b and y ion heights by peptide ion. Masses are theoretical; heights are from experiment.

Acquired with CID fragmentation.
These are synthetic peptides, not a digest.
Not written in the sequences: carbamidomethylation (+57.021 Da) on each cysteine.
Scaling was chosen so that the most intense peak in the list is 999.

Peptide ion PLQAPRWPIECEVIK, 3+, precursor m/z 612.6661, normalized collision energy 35
180.136 1 y(3)^2
211.144 43 b(2)
260.197 6 y(2)
332.200 5 b(6)^2
339.203 57 b(3)
359.265 6 y(3)
389.194 3 y(6)^2
410.240 28 b(4)
425.240 6 b(7)^2
473.767 7 b(8)^2
488.308 3 y(4)
494.263 16 y(8)^2
507.293 7 b(5)
530.309 19 b(9)^2
587.302 14 y(9)^2
594.830 35 b(10)^2
648.339 18 y(5)
663.394 6 b(6)
665.353 12 y(10)^2
674.845 14 b(11)^2
713.879 271 y(11)^2
739.366 34 b(12)^2
749.398 418 y(12)^2
777.381 24 y(6)
788.901 49 b(13)^2
813.427 999 y(13)^2
845.443 20 b(14)^2
849.473 13 b(7)
869.969 173 y(14)^2
890.465 9 y(7)
946.526 1 b(8)
987.518 8 y(8)
1059.610 3 b(9)
1173.597 4 y(9)
1188.652 2 b(10)
1348.683 1 b(11)
1477.726 1 b(12)
1576.794 1 b(13)

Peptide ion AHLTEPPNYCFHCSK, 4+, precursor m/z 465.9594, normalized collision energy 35
147.113 1 y(1)
209.103 15 b(2)
212.121 4 b(4)^2
226.772 10 y(5)^3
234.145 1 y(2)
266.121 2 y(4)^2
276.642 42 b(5)^2
280.116 16 y(6)^3
322.187 12 b(3)
325.169 72 b(6)^2
334.470 5 y(7)^3
339.655 3 y(5)^2
372.485 1 y(8)^3
373.695 35 b(7)^2
394.175 5 y(3)
404.836 75 y(9)^3
419.670 11 y(6)^2
423.235 25 b(4)
437.187 999 y(10)^3
501.202 117 y(7)^2
512.248 6 b(9)^2
531.234 8 y(4)
543.231 4 b(13)^3
551.578 5 y(13)^3
552.278 285 b(5)
558.224 194 y(8)^2
597.264 4 y(14)^3
606.750 559 y(9)^2
649.330 29 b(6)
655.276 243 y(10)^2
678.303 1 y(5)
719.798 2 y(11)^2
734.327 1 b(12)^2
746.383 5 b(7)
770.321 1 y(12)^2
838.333 1 y(6)
860.426 1 b(8)
1001.397 1 y(7)

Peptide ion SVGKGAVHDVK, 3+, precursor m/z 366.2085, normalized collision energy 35
147.113 39 y(1)
181.108 2 y(3)^2
187.108 121 b(2)
215.126 1 b(5)^2
244.129 7 b(3)
246.181 387 y(2)
249.637 35 y(4)^2
250.645 5 b(6)^2
299.171 8 y(5)^2
300.179 6 b(7)^2
334.690 7 y(6)^2
361.208 14 y(3)
372.224 3 b(4)
426.222 902 b(9)^2
427.248 54 y(8)^2
429.246 1 b(5)
455.759 999 y(9)^2
475.756 36 b(10)^2
498.267 29 y(4)
500.283 44 b(6)
505.293 36 y(10)^2
597.336 7 y(5)
599.351 30 b(7)
668.373 3 y(6)
725.394 27 y(7)
736.410 1 b(8)
851.437 1 b(9)

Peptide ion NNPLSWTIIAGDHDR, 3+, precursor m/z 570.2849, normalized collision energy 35
175.119 2 y(1)
214.106 1 y(3)^2
229.093 47 b(2)
271.620 1 y(4)^2
290.146 1 y(2)
300.130 5 y(5)^2
326.146 5 b(3)
335.649 8 y(6)^2
392.191 11 y(7)^2
427.205 3 y(3)
439.230 5 b(4)
448.733 15 y(8)^2
499.257 45 y(9)^2
526.262 7 b(5)
542.232 9 y(4)
592.296 44 y(10)^2
599.253 20 y(5)
635.812 77 y(11)^2
670.290 13 y(6)
692.354 54 y(12)^2
710.354 3 b(13)^2
712.341 6 b(6)
740.881 999 y(13)^2
767.868 4 b(14)^2
783.374 8 y(7)
797.902 5 y(14)^2
813.389 2 b(7)
896.458 1 y(8)
926.473 2 b(8)
997.506 1 y(9)
1039.557 1 b(9)
1110.594 1 b(10)
1167.616 1 b(11)
1270.617 1 y(11)

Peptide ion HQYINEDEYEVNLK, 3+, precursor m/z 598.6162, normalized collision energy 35
215.098 21 b(3)^2
237.158 4 y(4)^2
260.197 75 y(2)
266.125 59 b(2)
271.640 30 b(4)^2
374.240 419 y(3)
383.211 385 y(6)^2
393.182 112 b(6)^2
429.188 100 b(3)
447.732 105 y(7)^2
450.696 336 b(7)^2
473.308 638 y(4)
505.245 189 y(8)^2
515.217 355 b(8)^2
542.272 442 b(4)
569.767 154 y(9)^2
602.351 33 y(5)
626.788 96 y(10)^2
656.315 220 b(5)
661.270 354 b(10)^2
683.330 16 y(11)^2
710.804 351 b(11)^2
764.862 56 y(12)^2
765.414 999 y(6)
767.826 166 b(12)^2
785.358 277 b(6)
824.368 327 b(13)^2
828.891 3 y(13)^2
894.457 252 y(7)
900.385 187 b(7)
1009.484 135 y(8)
1029.427 318 b(8)
1138.526 22 y(9)
1192.491 23 b(9)
1321.533 4 b(10)

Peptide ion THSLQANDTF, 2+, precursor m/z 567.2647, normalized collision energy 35
166.086 55 y(1)
239.114 52 b(2)
267.134 117 y(2)
284.148 3 b(5)^2
319.666 1 b(6)^2
326.146 17 b(3)
376.688 7 b(7)^2
382.161 57 y(3)
434.201 41 b(8)^2
439.230 57 b(4)
484.725 999 b(9)^2
496.204 85 y(4)
567.241 1 y(5)
567.289 1 b(5)
638.326 165 b(6)
695.299 70 y(6)
752.369 200 b(7)
808.384 8 y(7)
867.396 200 b(8)
895.416 15 y(8)
968.443 293 b(9)
1032.474 1 y(9)

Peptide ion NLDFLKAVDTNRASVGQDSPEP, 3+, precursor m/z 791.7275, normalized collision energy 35
228.134 5 b(2)
245.113 8 y(2)
342.166 54 y(3)
343.161 18 b(3)
366.208 2 b(6)^2
401.727 1 b(7)^2
429.198 25 y(4)
451.261 1 b(8)^2
490.230 4 b(4)
544.225 11 y(5)
559.298 7 b(10)^2
603.314 25 b(5)
616.320 4 b(11)^2
628.797 8 y(12)^2
672.284 26 y(6)
679.321 32 y(13)^2
694.370 44 b(12)^2
729.305 62 y(7)
729.889 77 b(13)^2
731.409 19 b(6)
736.834 18 y(14)^2
773.405 120 b(14)^2
802.446 5 b(7)
821.887 7 y(16)^2
822.939 190 b(15)^2
828.373 28 y(8)
851.450 22 b(16)^2
885.935 13 y(17)^2
901.514 18 b(8)
915.405 57 y(9)
915.479 57 b(17)^2
942.477 8 y(18)^2
972.992 121 b(18)^2
986.443 8 y(10)
1016.508 564 b(19)^2
1016.541 564 b(9)
1065.035 53 b(20)^2
1073.524 71 y(20)^2
1117.589 2 b(10)
1129.556 999 b(21)^2
1130.066 999 y(21)^2
1142.544 2 y(11)
1231.632 2 b(11)
1357.634 2 y(13)
1770.862 1 y(17)

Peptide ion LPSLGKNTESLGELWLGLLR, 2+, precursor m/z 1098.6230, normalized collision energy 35
401.287 31 y(3)
411.260 34 b(4)
458.309 258 y(4)
468.282 41 b(5)
514.275 10 b(10)^2
571.393 270 y(5)
585.356 9 y(10)^2
596.377 212 b(6)
599.327 20 b(12)^2
693.393 88 y(12)^2
710.420 48 b(7)
720.391 12 b(14)^2
757.472 456 y(6)
811.467 73 b(8)
813.430 18 b(15)^2
864.986 97 y(15)^2
869.972 22 b(16)^2
870.556 485 y(7)
898.483 27 b(17)^2
940.510 265 b(9)
955.025 32 b(18)^2
999.599 205 y(8)
1011.567 43 b(19)^2
1027.542 132 b(10)
1056.620 999 y(9)
1140.626 257 b(11)
1169.704 304 y(10)
1197.647 66 b(12)
1256.736 777 y(11)
1326.690 173 b(13)
1385.779 321 y(12)
1439.774 156 b(14)
1486.826 526 y(13)
1600.869 762 y(14)
1625.853 102 b(15)
1728.964 78 y(15)
1738.937 101 b(16)
1785.986 194 y(16)
1795.959 18 b(17)
1899.070 29 y(17)
1909.043 31 b(18)
1986.102 66 y(18)

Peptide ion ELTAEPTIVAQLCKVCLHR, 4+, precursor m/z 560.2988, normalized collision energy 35
175.119 11 y(1)
213.135 7 y(3)^2
243.134 44 b(2)
271.490 2 y(6)^3
293.150 9 y(4)^2
312.178 23 y(2)
342.684 3 y(5)^2
344.182 11 b(3)
362.528 13 y(8)^3
405.215 23 y(9)^3
406.732 9 y(6)^2
415.219 6 b(4)
425.262 20 y(3)
461.916 7 y(11)^3
486.747 68 y(7)^2
533.294 40 y(13)^3
543.289 112 y(8)^2
544.261 69 b(5)
565.645 314 y(14)^3
585.293 47 y(4)
607.318 65 y(9)^2
608.659 538 y(15)^3
632.338 999 y(16)^3
642.837 177 y(10)^2
666.020 771 y(17)^3
688.692 11 b(18)^3
692.371 181 y(11)^2
703.715 22 y(18)^3
742.362 20 b(7)
748.913 193 y(12)^2
799.437 85 y(13)^2
812.456 15 y(6)
827.448 3 b(15)^2
847.963 82 y(14)^2
855.446 7 b(8)
907.463 6 b(16)^2
912.485 26 y(15)^2
954.514 3 b(9)
972.487 7 y(7)
1025.551 3 b(10)
1055.069 1 y(18)^2
1085.571 5 y(8)
1153.610 1 b(11)
1213.629 2 y(9)

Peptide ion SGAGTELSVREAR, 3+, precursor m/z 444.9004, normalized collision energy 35
145.061 113 b(2)
175.119 7 y(1)
188.103 4 y(3)^2
216.098 101 b(3)
246.156 37 y(2)
273.119 29 b(4)
315.688 7 y(5)^2
359.204 40 y(6)^2
374.167 20 b(5)
375.199 6 y(3)
415.746 89 y(7)^2
479.751 7 b(10)^2
480.267 175 y(8)^2
503.210 10 b(6)
530.791 213 y(9)^2
531.300 213 y(4)
544.273 14 b(11)^2
559.302 999 y(10)^2
594.820 728 y(11)^2
616.294 17 b(7)
623.331 144 y(12)^2
630.368 4 y(5)
703.326 2 b(8)
717.400 1 y(6)
830.484 1 y(7)
1087.538 1 b(11)

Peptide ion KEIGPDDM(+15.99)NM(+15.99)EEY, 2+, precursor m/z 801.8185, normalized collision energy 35
258.145 17 b(2)
311.124 13 y(2)
371.229 136 b(3)
428.250 52 b(4)
440.166 9 y(3)
525.303 5 b(5)
582.239 21 b(10)^2
587.202 27 y(4)
640.330 116 b(6)
646.760 77 b(11)^2
701.245 44 y(5)
711.282 999 b(12)^2
755.357 79 b(7)
848.280 52 y(6)
902.392 47 b(8)
963.307 59 y(7)
1016.435 59 b(9)
1078.334 5 y(8)
1163.471 82 b(10)
1175.387 63 y(9)
1232.408 255 y(10)
1292.513 136 b(11)
1345.492 67 y(11)
1421.556 9 b(12)
1474.535 1 y(12)